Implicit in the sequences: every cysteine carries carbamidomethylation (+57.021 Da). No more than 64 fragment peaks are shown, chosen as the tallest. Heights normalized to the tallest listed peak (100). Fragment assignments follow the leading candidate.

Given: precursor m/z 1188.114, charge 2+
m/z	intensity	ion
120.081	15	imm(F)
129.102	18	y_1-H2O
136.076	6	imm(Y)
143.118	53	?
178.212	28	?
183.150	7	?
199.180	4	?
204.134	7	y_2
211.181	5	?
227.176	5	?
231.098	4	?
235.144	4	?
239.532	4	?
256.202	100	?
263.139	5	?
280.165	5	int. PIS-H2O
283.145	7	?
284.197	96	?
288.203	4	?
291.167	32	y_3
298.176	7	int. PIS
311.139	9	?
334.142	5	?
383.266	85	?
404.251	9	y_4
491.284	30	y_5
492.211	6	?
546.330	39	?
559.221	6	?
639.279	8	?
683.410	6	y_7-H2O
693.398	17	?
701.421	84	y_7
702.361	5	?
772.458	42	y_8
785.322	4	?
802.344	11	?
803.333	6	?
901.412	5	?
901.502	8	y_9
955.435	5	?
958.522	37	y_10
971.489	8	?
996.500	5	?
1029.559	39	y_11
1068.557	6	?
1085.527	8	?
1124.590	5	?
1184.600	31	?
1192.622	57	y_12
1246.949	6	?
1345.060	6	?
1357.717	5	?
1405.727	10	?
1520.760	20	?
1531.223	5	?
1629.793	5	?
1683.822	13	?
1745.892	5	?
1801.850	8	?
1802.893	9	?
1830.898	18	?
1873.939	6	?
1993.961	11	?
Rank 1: [Acetyl]-LIVYFYDNIYAGEAPISISGK
Assignment confidence: 99%
Calculated monoisotopic mass: 2374.2097 Da
Explained intensity: 36%
Backbone bonds with an ion: 10 of 20
Order taken from the database: L1-I9, P15-I16, G20-K21

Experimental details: This sample is of Borreliella burgdorferi origin. The sample: run type: fraction series; strain: B31-5A4; extract: total proteome, high pH reversed-phase fractionation; fraction: fraction 7.